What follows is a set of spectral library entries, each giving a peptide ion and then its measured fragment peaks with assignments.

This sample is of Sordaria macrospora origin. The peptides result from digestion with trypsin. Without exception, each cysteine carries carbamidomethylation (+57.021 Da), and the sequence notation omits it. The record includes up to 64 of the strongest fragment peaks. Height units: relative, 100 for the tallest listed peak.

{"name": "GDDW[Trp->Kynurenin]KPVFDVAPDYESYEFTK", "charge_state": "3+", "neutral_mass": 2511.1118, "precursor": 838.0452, "mz": [1278.551,1064.470,1181.500,1066.471,774.370,213.087,903.408,459.225,1163.526,1235.577,505.193,802.370,1234.565,395.229,949.433,1350.581,263.103,687.332,1260.528,185.092,1349.596,187.107,376.150,248.161,288.081,629.329,524.271,884.325,1135.537,640.284,777.390,606.250,757.423,587.316,558.292,478.157,347.102,677.285,208.109,284.136,306.109,197.129,293.113,380.145,173.052,1349.572,592.222,892.404,251.102,344.197,885.350,215.103,1031.396,893.418,460.147,755.288,362.173,686.386,477.195,1135.494,1132.435,582.270,1217.572,866.313], "ab": [100,48,26,21,18,16,13,9,8,8,8,8,6,6,6,6,5,5,5,5,5,5,5,5,5,5,4,4,4,4,4,4,4,3,3,3,3,3,3,3,3,3,3,3,3,3,3,3,2,2,2,2,2,1,1,1,1,1,1,1,1,1,1,1], "annotation": ["y10","b9","y9","y8","y6","internal PD","y7","internal PVFD","b10","b11 isotope","internal PDYE","b7","b11","y3","b8","","internal FD","y5","y10-H2O","internal PD-CO","y11","internal DV-CO","internal PDY","y2","b3","internal PVFDVA","y4","","a10","","","b5","","","internal PVFDV","b4","","","","","internal DW[Trp->Kynurenin]","internal PV","internal YE","internal YES","b2","","internal PDYES","","internal SY","internal PVF","","internal DV","","","b4-H2O","internal PDYESY","internal VFD","","","","","b10 2+","",""]}
ID confidence: very likely, 90%

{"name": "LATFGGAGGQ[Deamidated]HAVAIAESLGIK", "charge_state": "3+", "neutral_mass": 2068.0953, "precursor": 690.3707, "mz": [1636.868,819.439,157.133,185.128,943.496,221.128,892.974,901.537,717.409,979.016,286.177,790.925,1001.607,1000.613,892.476,1071.631,268.166,672.358,147.113,159.091,906.424,317.217,339.203,736.334,1209.713,830.492,517.333,353.182,842.424,637.269,726.895,171.148,762.409,664.362,790.417,1086.529,249.123,183.150,1618.860,213.160,1272.597,763.377,231.113,605.352,646.368,1019.495,387.239,199.144,284.197,1290.617,173.092,807.380,1208.697,1055.492,171.113,636.812,430.303,211.143,943.002,434.192,784.345,483.293,203.119,834.422], "ab": [100,57,50,49,41,41,39,39,26,18,18,17,16,16,16,14,14,14,14,14,13,13,12,12,11,11,10,10,10,9,9,9,8,8,8,8,8,7,7,7,7,6,6,6,6,6,6,6,6,6,6,5,5,5,5,5,5,5,4,4,4,4,4,3], "annotation": ["y18","","a2","b2","","internal TF-CO","","y9","y7","","b3","","","y10","y19 2+","y11","b3-H2O","","y1","","","y3","","","","y8","y5","","","","","","","","y17 2+","","internal TF","","y18-H2O","","","","internal TF-H2O","","y6","","","","internal VAI","","internal AT","","y12","","internal AV","","y4","","y20 2+","","","","",""]}
ID confidence: very likely, 90%

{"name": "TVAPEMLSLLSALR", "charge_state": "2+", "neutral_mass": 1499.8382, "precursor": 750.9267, "mz": [1229.686,759.470,1003.592,201.123,872.556,173.128,227.102,1300.726,1132.630,358.142,446.274,559.355,672.441,615.349,199.108,272.161,301.788,471.225,175.119,141.102,298.139,129.102,120.079,136.076,186.124,650.863,159.091,126.468,169.097,558.263,540.255,1381.545,1133.662,429.176,214.118,248.162,359.239,611.290,741.447,213.160,126.491,442.850,254.150,126.449,135.338,147.113], "ab": [100,88,67,66,63,60,45,44,35,31,25,23,19,18,17,12,10,10,9,8,8,8,7,6,6,6,5,4,4,4,4,4,4,3,3,3,3,3,3,3,2,2,2,2,2,2], "annotation": ["y11","y7","y9","b2","y8","a2","internal PE","y12","y10","internal PEM","y4","y5","y6","y11 2+","internal PE-CO","b3","","internal PEML","y1","internal AP-CO","internal APE","","","","","y12 2+","","","internal AP","","","","","internal APEM","","","y3","b6-H2O","","","","","b3-H2O","","",""]}
ID confidence: near certain, 99%